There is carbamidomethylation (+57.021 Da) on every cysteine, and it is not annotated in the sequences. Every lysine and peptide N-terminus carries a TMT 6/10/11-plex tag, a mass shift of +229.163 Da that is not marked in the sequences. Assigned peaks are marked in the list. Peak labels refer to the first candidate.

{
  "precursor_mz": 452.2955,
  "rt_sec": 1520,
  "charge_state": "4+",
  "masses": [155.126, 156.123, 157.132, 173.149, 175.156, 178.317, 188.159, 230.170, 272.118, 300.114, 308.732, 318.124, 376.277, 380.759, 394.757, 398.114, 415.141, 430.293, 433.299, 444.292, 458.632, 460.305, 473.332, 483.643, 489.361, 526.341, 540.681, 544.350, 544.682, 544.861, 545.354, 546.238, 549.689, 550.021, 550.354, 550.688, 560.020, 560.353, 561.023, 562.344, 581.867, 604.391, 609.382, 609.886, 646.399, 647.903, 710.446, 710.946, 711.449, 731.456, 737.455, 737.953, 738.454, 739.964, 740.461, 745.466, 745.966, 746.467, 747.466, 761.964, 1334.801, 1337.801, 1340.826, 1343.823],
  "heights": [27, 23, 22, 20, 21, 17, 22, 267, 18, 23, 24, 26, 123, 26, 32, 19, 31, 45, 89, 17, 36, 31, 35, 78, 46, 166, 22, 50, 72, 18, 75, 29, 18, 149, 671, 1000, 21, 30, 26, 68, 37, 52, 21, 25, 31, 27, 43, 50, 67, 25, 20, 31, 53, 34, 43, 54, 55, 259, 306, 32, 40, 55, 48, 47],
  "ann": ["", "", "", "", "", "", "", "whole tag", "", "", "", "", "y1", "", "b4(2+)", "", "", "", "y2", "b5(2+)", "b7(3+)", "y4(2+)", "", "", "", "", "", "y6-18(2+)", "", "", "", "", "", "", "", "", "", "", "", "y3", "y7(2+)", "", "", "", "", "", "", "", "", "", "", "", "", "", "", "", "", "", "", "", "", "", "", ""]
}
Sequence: GKGSVKEGK
Confidence: 90%
Mods: only the fixed ones | Molecular formula: C69[13C]16H148N16[15N]4O21 | Backbone bonds with an ion: 6 of 8 | Source protein: Splicing factor 1 (SF1, Q15637) | Protein positions: 179-187

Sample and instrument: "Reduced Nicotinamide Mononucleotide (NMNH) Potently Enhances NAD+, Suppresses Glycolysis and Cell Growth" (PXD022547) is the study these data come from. Source organism: Homo sapiens. Sample details: material: cultured cells. The proteins were cleaved with trypsin. Peptides were fragmented with HCD and the spectra were recorded on Orbitrap Fusion Lumos.